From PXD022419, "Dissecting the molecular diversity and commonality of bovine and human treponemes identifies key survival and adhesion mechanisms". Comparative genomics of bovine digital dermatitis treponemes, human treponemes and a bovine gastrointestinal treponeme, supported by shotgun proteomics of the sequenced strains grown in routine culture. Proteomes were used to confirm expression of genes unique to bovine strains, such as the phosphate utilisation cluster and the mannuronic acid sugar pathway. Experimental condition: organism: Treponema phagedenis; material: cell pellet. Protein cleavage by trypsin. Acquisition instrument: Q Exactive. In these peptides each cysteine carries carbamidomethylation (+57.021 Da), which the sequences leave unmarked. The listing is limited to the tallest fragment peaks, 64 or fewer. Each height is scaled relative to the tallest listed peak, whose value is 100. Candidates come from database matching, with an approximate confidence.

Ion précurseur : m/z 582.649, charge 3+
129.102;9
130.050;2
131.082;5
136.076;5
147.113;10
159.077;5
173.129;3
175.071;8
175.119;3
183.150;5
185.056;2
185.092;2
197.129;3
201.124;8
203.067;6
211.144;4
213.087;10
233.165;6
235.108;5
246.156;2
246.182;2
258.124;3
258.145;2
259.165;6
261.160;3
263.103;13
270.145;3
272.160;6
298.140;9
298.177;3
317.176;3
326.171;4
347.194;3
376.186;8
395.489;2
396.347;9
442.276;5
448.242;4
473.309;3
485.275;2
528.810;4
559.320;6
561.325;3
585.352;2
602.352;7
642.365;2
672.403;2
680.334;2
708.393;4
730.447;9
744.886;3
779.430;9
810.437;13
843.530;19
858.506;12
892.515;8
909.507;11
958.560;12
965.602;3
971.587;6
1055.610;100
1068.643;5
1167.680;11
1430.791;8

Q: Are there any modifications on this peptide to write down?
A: None.

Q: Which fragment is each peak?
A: 147.113 is y1; 246.182 is y2; 473.309 is y4; 602.352 is y5; 730.447 is y6; 843.530 is y7; 958.560 is y8; 1055.610 is y9; 642.365 is y11++; 1430.791 is y12; 203.067 is b2; 129.102 is y1-H2O; 185.056 is b2-H2O; 298.140 is b3-H2O; 175.071 is a2; 173.129 is int(SI-CO); 183.150 is int(IP-CO); 185.092 is int(PD-CO); 201.124 is int(SI); 211.144 is int(IP); 213.087 is int(PD); 233.165 is int(IF-CO); 235.108 is int(FD-CO); 258.145 is int(KE); 261.160 is int(IF); 263.103 is int(FD); 326.171 is int(DIP); 376.186 is int(IFD); 485.275 is int(IKEN)

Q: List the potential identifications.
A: DSIFDIPDIKENLVK
Estimated confidence: 0.99

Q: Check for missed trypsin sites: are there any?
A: Yes, 1; the enzyme did not cut after K10.